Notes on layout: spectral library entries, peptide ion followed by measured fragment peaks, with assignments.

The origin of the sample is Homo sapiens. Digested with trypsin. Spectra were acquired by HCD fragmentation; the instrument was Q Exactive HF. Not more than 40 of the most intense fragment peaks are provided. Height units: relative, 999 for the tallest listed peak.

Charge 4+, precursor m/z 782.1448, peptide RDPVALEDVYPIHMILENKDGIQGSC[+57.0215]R
[242.150,84] (int. IQ),
[272.135,117] (b2+),
[468.256,113] (b4+),
[479.194,146],
[539.296,283] (b5+),
[586.620,116] (y15+++),
[592.331,90] (int. PIHMI),
[607.261,287] (y5+),
[652.383,155] (b6+),
[656.664,84] (y17+++),
[674.364,104],
[688.833,99] (y12++),
[745.377,89] (y13++),
[753.390,146] (b13++),
[777.366,432] (y7+),
[810.897,125] (y14++),
[811.395,137] (y14++ M+1),
[818.914,118] (b14++),
[833.450,108],
[879.425,243] (y15++),
[880.420,298],
[889.994,93],
[892.393,371] (y8+),
[896.447,999] (b8+),
[979.484,93],
[984.494,388] (y17++),
[989.537,95],
[995.516,483] (b9+),
[1066.526,142],
[1068.540,120],
[1089.582,90],
[1130.590,122] (a10+),
[1134.536,115] (y10+),
[1158.581,400] (b10+),
[1263.585,114] (y11+),
[1264.643,185],
[1340.714,86] (a12+),
[1368.722,147] (b12+),
[1376.660,146] (y12+),
[1489.744,103] (y13+)
Match probability: 0.99

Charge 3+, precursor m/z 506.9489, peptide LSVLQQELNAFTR
[110.072,224],
[120.081,475] (Imm-F),
[129.102,118],
[130.086,95],
[136.076,247],
[147.113,80],
[158.092,91] (y1-NH3+),
[173.130,162] (a2+),
[175.119,315] (y1+),
[183.113,108] (b2-H2O+),
[197.129,112],
[201.124,262] (b2+),
[232.112,72],
[234.144,64],
[240.097,182] (int. QE-H2O),
[242.150,110] (int. LQ),
[258.109,86] (int. QE),
[259.139,94] (y2-NH3+),
[276.166,97] (y2+),
[282.181,353] (b3-H2O+),
[300.192,281] (b3+),
[369.142,73],
[423.235,357] (y3+),
[494.272,429] (y4+),
[591.286,95] (y5-NH3+),
[608.314,999] (y5+),
[644.382,66],
[721.399,310] (y6+),
[830.443,71],
[850.439,216] (y7+),
[928.423,72],
[940.342,72],
[978.490,92] (y8+)
Match probability: 0.99

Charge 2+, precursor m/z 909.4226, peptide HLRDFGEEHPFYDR
[129.102,316],
[175.119,999] (y1+),
[235.107,85],
[251.149,179] (b2+),
[317.218,322],
[374.240,751],
[437.169,196],
[473.309,748],
[522.280,254] (b4+),
[588.334,90],
[650.278,172],
[675.371,316],
[697.330,315] (y5+),
[722.397,114],
[762.565,271],
[785.350,88],
[795.437,146],
[798.676,194],
[809.173,152],
[834.393,385] (y6+),
[855.409,183] (b7+),
[879.406,203],
[891.455,88],
[891.906,161],
[892.400,280],
[895.664,142],
[900.406,278] (precursor-H2O++),
[900.912,622] (precursor-NH3++),
[911.456,382],
[956.458,166] (a8+),
[984.455,328] (b8+),
[1057.601,189],
[1104.479,86] (b9-NH3+),
[1121.521,323] (b9+),
[1122.508,248],
[1296.567,233] (y10+),
[1411.588,134] (y11+),
[1412.600,147] (y11+ M+1),
[1643.743,339] (b13+),
[1644.714,406]
Match probability: 0.99

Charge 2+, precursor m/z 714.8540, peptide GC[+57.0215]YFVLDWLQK
[101.071,271] (Imm-Q),
[110.072,71],
[120.081,343] (Imm-F),
[129.102,157] (y1-H2O+),
[130.065,75],
[130.086,119] (y1-NH3+),
[136.076,963] (Imm-Y),
[147.113,168] (y1+),
[159.091,230] (Imm-W),
[173.129,134],
[175.119,79],
[190.064,186] (a2+),
[201.033,317],
[201.123,80],
[218.059,999] (b2+),
[219.149,72] (int. FV-CO),
[240.133,70],
[242.150,103] (int. LQ),
[247.143,70] (int. FV),
[257.160,156] (y2-H2O+),
[258.144,243] (y2-NH3+),
[275.171,226] (y2+),
[283.144,237] (int. YF-CO),
[290.113,380],
[296.106,80],
[302.113,144] (int. DW),
[311.139,189] (int. YF),
[381.122,302] (b3+),
[388.255,222] (y3+),
[415.197,244] (int. LDW),
[500.196,83],
[528.278,96] (int. LDWL),
[574.334,300] (y4+),
[613.291,73],
[689.361,264] (y5+),
[802.445,401] (y6+),
[877.434,96],
[901.514,351] (y7+),
[1048.584,242] (y8+),
[1211.646,114] (y9+)
Match probability: 0.99